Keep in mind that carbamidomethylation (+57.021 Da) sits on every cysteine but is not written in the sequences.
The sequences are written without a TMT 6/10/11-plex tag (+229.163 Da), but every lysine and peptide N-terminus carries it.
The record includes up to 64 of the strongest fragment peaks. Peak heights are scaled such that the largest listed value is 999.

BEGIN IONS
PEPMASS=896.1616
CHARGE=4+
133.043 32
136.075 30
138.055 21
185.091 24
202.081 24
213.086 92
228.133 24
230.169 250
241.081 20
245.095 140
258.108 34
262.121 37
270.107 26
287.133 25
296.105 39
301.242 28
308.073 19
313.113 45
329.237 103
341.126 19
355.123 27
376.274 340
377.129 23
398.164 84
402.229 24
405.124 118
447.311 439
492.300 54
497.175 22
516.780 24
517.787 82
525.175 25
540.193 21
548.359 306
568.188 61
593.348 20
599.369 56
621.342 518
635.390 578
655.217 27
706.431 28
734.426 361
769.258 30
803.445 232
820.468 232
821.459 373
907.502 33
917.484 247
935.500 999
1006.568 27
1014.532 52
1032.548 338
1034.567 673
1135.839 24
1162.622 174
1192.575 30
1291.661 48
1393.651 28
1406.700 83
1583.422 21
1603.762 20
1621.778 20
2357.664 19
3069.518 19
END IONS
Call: VYELSNVQEDSQPM[Oxidation]CYSNCPDGQSTAK 99%
Modified residues: oxidation on M14 | Mass error: +0.3 ppm | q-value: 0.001 | Protein: Intercellular adhesion molecule 1 (ICAM1, P05362) | Position in protein: 78-104 | Taxon: Homo sapiens | Neutral mass: 3580.617 Da | Stretches of unproven order: S11-Q12, P13-Y16, S17-N18, P20-D21, G22-Q23
Fragment ions: {"935.500": "b6", "1034.567": "b7", "635.390": "y4", "621.342": "b3", "447.311": "y2", "821.459": "b5", "734.426": "b4", "376.274": "y1", "1032.548": "y8", "548.359": "y3", "230.169": "whole tag", "917.484": "b6-18", "803.445": "b5-18", "820.468": "y6", "1162.622": "b8", "245.095": "int PM[Oxidation]", "405.124": "int PM[Oxidation]C", "329.237": "b1", "213.086": "int PD", "398.164": "int PDGQ", "1406.700": "b10", "568.188": "int PM[Oxidation]CY", "492.300": "b2", "1014.532": "y8-18", "1291.661": "b9", "258.108": "int QE", "907.502": "a6", "133.043": "immonium C(cam)", "136.075": "immonium Y", "1192.575": "y9", "769.258": "int PM[Oxidation]CYSN", "1393.651": "y11", "706.431": "a4", "301.242": "a1", "1006.568": "a7", "655.217": "int PM[Oxidation]CYS", "270.107": "int PDG", "525.175": "int CYSN", "185.091": "int PD-28", "516.780": "y8(2+)", "402.229": "y6-17(2+)", "228.133": "int VQ", "202.081": "int SN", "1621.778": "b12", "1603.762": "b12-18", "593.348": "a3", "308.073": "int M[Oxidation]C"}

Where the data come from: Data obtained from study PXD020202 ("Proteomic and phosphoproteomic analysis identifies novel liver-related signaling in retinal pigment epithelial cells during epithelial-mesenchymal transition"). The sample comes from Homo sapiens. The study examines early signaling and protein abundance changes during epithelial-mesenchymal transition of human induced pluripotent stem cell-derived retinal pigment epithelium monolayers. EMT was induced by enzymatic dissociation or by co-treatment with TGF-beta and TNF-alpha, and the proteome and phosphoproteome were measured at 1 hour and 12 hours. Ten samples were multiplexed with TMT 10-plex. The sample: strain: hiPSC-derived retinal pigment epithelium (from IMR-90 fibroblast iPSCs); material: cells. enzyme=trypsin. MS/MS acquired on Q Exactive. Fragment m/z values are singly charged equivalents where a charge could be assigned, and as recorded otherwise.